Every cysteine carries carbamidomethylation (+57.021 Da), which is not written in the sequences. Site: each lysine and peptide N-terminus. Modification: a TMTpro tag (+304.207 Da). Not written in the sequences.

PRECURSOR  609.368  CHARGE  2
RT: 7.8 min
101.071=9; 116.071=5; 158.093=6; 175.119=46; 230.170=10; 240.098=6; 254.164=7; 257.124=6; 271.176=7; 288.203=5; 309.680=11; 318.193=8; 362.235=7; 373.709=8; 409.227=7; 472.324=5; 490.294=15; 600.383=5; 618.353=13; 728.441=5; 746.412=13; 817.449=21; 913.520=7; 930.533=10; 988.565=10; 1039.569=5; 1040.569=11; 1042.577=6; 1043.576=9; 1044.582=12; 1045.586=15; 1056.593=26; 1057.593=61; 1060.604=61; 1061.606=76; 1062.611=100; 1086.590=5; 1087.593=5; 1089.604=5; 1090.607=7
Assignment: GQQQALLR
Confidence: 99%
Also possible: nothing close
Chemical formula: C46[13C]7H93N15[15N]2O15 | Intensity explained: 26% | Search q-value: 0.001 | Measured neutral mass: 1216.721 Da | Residues whose order the peaks leave open: none
Peaks accounted for:
| m/z | ion |
|---|---|
| 175.12 | y1 |
| 817.45 | b5 |
| 490.29 | b2 |
| 618.35 | b3 |
| 746.41 | b4 |
| 930.53 | b6 |
| 101.07 | immonium Q |
| 271.18 | y2-NH3 |
| 362.24 | b1 |
| 158.09 | y1-NH3 |
| 472.32 | y4 |
| 728.44 | y6 |
| 288.20 | y2 |
| 600.38 | y5 |

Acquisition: Source species: Mus musculus. Recorded for this sample: material: hematopoietic progenitor cells; extract: total proteome; mixed genotypes: Csnk1a1 wild type, heterozygous floxed, haploinsufficient, E98V mutant; fraction: 28. Proteins were cut into peptides with trypsin. Instrument used: Orbitrap Exploris 480. Fragmentation used: HCD.